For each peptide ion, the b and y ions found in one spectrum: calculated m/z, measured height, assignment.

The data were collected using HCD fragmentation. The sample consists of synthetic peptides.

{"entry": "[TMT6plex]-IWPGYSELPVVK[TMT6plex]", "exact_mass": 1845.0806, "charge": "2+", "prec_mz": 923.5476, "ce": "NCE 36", "mz": [671.465,343.254,529.334,1317.762,376.276,475.344,1062.546,1175.630,784.549,1000.624,1503.841,752.424,1220.709,683.408,846.471,659.384,913.592,1371.751,1163.687,933.503,1470.819,574.413,1272.683], "RelativeIntensity": [999,989,699,519,420,240,200,190,170,130,130,90,80,70,70,60,60,60,50,40,40,30,30], "label": ["y4","b1","b2","y10","y1","y2","b7","b8","y5","y7","y11","y11(2+)","y9","b4","b5","y10(2+)","y6","b10","y8","b6","b11","y3","b9"]}

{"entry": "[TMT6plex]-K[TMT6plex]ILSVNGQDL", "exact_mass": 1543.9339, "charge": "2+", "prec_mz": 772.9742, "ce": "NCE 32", "mz": [707.427,557.373,649.913,585.884,500.352,587.428,900.628,813.596,700.512,1113.740,999.697,247.129,1170.761,132.102,375.187,546.252,1298.820,432.209], "RelativeIntensity": [999,659,490,390,380,340,260,250,210,150,110,100,90,70,50,30,30,20], "label": ["b9(2+)","b6(2+)","b8(2+)","b7(2+)","b5(2+)","b1","b4","b3","b2","b6","b5","y2","b7","y1","y3","y5","b8","y4"]}

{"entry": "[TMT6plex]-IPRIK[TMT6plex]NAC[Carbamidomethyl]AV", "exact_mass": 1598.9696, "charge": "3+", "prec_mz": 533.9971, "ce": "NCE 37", "mz": [629.369,343.254,118.086,189.123,298.708,349.154,706.434,741.953,626.419,891.492,590.900,1004.576], "RelativeIntensity": [999,759,220,220,150,110,90,90,80,60,40,40], "label": ["y9(2+)","b1","y1","y2","b3(2+)","y3","b8(2+)","b9(2+)","b7(2+)","y6","b6(2+)","y7"]}

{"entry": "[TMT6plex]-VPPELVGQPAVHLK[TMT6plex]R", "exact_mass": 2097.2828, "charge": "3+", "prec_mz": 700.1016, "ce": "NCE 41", "mz": [329.239,175.119,1049.678,617.883,652.387,765.471,525.343,837.007,885.533,1234.758,667.417,723.959,782.520,1333.827,788.480,864.539,391.764,645.461,532.377,921.561,952.625,1217.709,589.372,881.588,1575.953], "RelativeIntensity": [999,539,460,340,340,320,300,280,270,220,170,160,120,100,80,70,60,50,40,40,40,40,30,30,30], "label": ["b1","y1","y7","y9(2+)","b4","b5","y7(2+)","y13(2+)","y14(2+)","y9","y10(2+)","y11(2+)","y4","y10","y12(2+)","b6","y4(2+)","y3","y2","b7","y6","b10","y8(2+)","y5","y12"]}